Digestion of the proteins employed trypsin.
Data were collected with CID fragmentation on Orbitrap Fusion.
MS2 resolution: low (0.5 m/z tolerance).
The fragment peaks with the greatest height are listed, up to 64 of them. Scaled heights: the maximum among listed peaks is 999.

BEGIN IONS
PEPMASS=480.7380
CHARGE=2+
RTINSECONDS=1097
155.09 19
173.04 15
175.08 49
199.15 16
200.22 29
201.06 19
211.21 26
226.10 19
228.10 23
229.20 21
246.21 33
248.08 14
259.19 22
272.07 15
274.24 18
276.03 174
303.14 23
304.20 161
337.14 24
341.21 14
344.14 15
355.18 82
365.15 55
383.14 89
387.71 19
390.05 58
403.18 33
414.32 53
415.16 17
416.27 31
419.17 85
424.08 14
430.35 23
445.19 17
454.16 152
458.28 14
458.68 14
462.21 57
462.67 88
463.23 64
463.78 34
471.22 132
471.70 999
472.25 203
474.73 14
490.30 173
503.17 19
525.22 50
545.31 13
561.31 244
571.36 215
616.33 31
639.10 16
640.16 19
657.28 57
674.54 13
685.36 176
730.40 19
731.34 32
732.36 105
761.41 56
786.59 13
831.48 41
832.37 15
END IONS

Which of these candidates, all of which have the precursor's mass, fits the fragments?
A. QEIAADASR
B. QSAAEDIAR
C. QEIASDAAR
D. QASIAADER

Choice D (QASIAADER). Matches (b and y ions) = 4 for A, 7 for B, 5 for C and 13 for D.

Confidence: 0.99
Identified fragments: 175.08 = y1; 200.22 = b2; 259.19 = a3; 304.20 = y2; 383.14 = b4-NH3; 419.17 = y3; 454.16 = b5-NH3; 471.22 = b5; 471.70 = p-H2O²⁺; 490.30 = y4; 525.22 = b6-NH3; 561.31 = y5; 761.41 = y7